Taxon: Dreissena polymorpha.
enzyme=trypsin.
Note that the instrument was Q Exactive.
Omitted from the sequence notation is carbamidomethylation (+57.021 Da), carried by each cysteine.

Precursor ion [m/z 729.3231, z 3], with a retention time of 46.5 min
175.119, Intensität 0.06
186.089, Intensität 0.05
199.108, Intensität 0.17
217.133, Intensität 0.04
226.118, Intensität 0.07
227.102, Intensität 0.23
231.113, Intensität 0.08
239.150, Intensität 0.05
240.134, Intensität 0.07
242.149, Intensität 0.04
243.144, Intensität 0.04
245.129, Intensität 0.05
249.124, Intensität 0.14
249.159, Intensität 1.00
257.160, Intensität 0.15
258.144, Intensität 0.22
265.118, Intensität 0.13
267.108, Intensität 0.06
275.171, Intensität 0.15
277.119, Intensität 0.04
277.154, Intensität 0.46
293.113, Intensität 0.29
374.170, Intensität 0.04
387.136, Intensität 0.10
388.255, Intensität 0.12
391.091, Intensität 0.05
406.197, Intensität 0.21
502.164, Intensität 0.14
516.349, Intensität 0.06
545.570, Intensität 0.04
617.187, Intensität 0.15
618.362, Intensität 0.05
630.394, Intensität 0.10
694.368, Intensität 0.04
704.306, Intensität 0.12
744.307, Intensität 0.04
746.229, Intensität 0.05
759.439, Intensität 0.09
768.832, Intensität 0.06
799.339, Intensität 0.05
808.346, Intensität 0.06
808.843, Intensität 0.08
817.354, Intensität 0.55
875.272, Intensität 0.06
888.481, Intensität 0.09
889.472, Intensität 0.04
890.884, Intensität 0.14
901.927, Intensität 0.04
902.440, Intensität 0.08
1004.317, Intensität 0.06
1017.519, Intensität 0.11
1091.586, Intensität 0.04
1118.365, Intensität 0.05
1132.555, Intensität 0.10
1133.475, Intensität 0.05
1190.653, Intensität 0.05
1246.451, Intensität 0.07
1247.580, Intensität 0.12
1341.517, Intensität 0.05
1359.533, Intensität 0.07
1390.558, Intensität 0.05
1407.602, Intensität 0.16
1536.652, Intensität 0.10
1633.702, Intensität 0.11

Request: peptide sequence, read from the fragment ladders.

The precursor, m/z 729.3231 with charge state 3+, has neutral mass 2184.947 Da.

y series | from C-terminus | start H2O + H+ (19.018):
y2 275.171: +256.153 = tentatively K + Q, order unknown
y3 388.255: +113.084 = L/I
y4 516.349: +128.094 = K
y5 630.394: +114.045 = N
y6 759.439: +129.045 = E
y7 888.481: +129.042 = E
y8 1017.519: +129.038 = E
y9 1132.555: +115.036 = D
y10 1247.580: +115.025 = D
y11 1407.602: +160.022 = C(+57.02)
y12 1536.652: +129.050 = E
y13 1633.702: +97.050 = P
Last y ion to whole peptide (MH+): 552.25 = a stretch of undetermined residues

From the N-terminus, the b series, with one proton (1.007) as its origin:
b2 277.154: +276.147 = tentatively L/I + Y, order unknown
b3 406.197: +129.043 = E

Between the cleavages of b 406.197 and y 1633.702, by the precursor mass: 147.06 = F

Sequence with mass gaps: [276.147 Da]EFPECDDEEENKL[256.153 Da]. Read L as L or I.

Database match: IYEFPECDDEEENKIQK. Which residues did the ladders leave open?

276.147: IY, 276.147 by calculation
256.153: QK, 256.154 by calculation
Its calculated mass is 2184.952 Da, and the precursor gives 2184.947.

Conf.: 99%
Fragment annotation:
ion	m/z
a2	249.159
y13++	817.354
b2	277.154
internal YE	293.113
internal PE	227.102
y2-NH3	258.144
b3	406.197
internal PE-CO	199.108
y11	1407.602
y2-H2O	257.160
y2	275.171
internal PECDD	617.187
internal EF-CO	249.124
y14++	890.884
internal PECD	502.164
internal YE-CO	265.118
y11++	704.306
y10	1247.580
y3	388.255
y13	1633.702
y8	1017.519
y12	1536.652
y9	1132.555
y5	630.394
internal PEC	387.136
y7	888.481
y6	759.439
y13-NH3++	808.843
y13-H2O++	808.346
y4	516.349
y12++	768.832
internal PECDDE	746.229
internal CDD	391.091
internal FP	245.129
internal EF	277.119
internal NK	243.144
internal IQ	242.149
internal FP-CO	217.133
internal EFP	374.170